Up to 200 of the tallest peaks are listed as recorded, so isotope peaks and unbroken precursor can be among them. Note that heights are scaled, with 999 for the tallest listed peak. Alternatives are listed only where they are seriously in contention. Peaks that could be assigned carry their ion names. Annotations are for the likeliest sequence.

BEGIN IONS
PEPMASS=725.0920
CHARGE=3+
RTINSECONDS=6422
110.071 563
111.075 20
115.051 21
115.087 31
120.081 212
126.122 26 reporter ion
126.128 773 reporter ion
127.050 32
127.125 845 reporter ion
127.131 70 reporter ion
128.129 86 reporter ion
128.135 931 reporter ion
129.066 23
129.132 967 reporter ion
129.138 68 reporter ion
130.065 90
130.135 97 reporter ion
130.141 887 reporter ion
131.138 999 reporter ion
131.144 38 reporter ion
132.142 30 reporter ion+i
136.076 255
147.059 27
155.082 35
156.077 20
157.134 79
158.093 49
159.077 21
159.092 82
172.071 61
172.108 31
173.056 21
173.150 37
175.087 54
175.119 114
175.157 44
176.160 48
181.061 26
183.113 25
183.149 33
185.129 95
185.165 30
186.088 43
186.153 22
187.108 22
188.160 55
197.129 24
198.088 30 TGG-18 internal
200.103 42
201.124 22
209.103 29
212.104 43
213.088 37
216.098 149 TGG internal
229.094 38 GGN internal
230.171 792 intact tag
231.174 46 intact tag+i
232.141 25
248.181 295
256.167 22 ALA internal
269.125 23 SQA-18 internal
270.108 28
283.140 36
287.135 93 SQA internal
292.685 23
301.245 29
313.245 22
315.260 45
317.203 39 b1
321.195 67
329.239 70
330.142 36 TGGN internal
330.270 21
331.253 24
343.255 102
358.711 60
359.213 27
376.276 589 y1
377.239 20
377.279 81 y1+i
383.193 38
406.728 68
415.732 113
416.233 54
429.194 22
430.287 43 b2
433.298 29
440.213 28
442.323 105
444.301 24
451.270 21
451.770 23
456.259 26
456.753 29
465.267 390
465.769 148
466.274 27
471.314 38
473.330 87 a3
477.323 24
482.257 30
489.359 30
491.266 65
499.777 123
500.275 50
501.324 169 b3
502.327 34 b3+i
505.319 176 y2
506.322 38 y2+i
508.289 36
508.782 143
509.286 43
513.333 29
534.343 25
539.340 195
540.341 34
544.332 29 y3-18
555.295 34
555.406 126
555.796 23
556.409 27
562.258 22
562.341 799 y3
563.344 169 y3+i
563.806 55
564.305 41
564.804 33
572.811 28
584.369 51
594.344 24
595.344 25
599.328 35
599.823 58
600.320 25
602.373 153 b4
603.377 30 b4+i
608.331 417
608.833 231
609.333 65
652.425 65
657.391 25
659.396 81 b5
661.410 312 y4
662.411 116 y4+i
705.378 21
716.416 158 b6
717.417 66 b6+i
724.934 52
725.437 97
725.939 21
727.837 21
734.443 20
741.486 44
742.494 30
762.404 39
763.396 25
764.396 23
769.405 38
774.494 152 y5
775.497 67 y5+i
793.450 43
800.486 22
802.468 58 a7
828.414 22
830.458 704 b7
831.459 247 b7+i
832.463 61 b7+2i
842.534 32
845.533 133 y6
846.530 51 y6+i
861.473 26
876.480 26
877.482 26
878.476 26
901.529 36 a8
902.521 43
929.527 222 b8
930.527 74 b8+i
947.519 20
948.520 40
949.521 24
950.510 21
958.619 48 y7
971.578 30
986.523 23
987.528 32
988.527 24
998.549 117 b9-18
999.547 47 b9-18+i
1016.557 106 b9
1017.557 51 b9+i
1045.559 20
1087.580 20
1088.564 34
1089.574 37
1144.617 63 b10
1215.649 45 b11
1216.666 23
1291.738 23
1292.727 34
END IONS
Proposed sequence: [TMT6plex]-SLATGGNVSQALALVGEK[TMT6plex]
Certainty: firm
Chemical formula: C89[13C]8H167N23[15N]2O30
Calculated monoisotopic mass: 2172.2520 Da
Mass error: +1.0 ppm
Intensity explained: 61%
Bonds covered: 17 of 17
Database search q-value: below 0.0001
Source protein: Vacuolar protein sorting-associated protein 8 homolog (VPS8, Q8N3P4)
Position in protein: 454-471
Taxon: Homo sapiens
Observed mass: 2172.254 Da

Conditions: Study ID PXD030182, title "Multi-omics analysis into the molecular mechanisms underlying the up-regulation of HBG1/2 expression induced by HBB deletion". Species of origin: Homo sapiens. The protein sample was treated with trypsin for digestion. Fragmentation: HCD; instrument: LTQ Orbitrap.